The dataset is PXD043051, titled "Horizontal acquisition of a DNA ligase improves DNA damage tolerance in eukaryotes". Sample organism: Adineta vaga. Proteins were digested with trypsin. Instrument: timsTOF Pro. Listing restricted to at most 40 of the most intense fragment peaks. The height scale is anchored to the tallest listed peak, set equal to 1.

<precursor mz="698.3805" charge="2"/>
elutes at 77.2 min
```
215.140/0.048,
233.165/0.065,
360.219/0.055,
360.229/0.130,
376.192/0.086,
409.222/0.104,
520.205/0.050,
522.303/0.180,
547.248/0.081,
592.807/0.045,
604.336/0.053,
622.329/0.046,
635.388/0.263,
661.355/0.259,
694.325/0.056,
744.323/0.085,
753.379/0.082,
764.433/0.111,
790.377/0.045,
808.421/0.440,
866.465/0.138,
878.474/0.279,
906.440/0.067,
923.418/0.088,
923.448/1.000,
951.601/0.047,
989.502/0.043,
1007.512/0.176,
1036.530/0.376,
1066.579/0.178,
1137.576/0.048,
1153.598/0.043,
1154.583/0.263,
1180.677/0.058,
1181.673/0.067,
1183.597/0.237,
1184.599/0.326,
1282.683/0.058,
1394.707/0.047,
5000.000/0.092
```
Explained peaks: 604.34 (y5) | 661.36 (y6 +G) | 808.42 (y7 +F) | 923.45 (y8 +D) | 1036.53 (y9 +I) | 1183.60 (y10 +F) | 1282.68 (y11 +V) | 360.23 (b3 +IVF) | 1184.60 (y10 13C)
Likeliest peptide: IVFIDFGNIETK
Confidence: very high, 99%
Alternative assignments: nothing close
Matched intensity: 49%
Cleavages seen: 7 of 11
Neutral mass: 1394.746 Da
Residues the ladder does not order: N8-K12